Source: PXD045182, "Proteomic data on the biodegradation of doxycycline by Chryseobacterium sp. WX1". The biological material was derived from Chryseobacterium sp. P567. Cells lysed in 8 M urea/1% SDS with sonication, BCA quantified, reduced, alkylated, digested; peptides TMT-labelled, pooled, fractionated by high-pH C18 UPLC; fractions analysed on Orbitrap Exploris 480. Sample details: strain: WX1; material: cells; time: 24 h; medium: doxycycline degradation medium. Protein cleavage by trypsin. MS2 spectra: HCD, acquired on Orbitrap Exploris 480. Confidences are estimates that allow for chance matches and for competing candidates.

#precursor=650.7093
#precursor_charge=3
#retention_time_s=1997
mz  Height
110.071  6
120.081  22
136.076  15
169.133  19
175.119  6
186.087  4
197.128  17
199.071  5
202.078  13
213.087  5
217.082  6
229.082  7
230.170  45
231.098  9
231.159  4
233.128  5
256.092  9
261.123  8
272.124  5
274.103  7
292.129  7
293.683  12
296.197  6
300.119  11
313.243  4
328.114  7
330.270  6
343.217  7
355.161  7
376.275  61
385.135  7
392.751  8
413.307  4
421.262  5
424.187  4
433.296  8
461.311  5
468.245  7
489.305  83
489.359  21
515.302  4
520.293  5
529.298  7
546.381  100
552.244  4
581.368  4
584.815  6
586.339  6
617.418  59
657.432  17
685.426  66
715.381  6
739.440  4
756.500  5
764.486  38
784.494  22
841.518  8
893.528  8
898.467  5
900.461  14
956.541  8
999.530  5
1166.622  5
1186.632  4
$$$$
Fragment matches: y(1) 376.28, y(2) 489.36, y(3) 546.38, y(4) 617.42, y(5) 764.49, y(6) 893.53, y(9) 1166.62, b(2) 489.31, b(3)^2 293.68, b(4) 685.43, b(4)^2 343.22, b(5) 784.49, b(5)^2 392.75, b(6) 841.52, b(6)^2 421.26, b(7) 956.54, b(8)^2 529.30, b(9) 1186.63, b(8)-H2O^2 520.29, b(9)-H2O^2 584.82, a(1) 330.27, a(2) 461.31, a(4) 657.43, a(5) 756.50, internal-PV-CO 169.13, internal-PV 197.13, internal-DT-H2O 199.07, internal-TE-H2O 213.09, internal-DT 217.08, internal-TE 231.10, internal-GDT-H2O 256.09, internal-VGD 272.12, internal-GDT 274.10, internal-PVV 296.20, internal-PVVGD 468.25, imm(F) 120.08, intact tag 230.17
Leading candidate: K[+229.1629]MPVVGDTEFAGLK[+229.1629] (probable, 95%)
Mass error: -0.0 ppm
Bond coverage: 12 of 13
Neutral mass: 1949.106 Da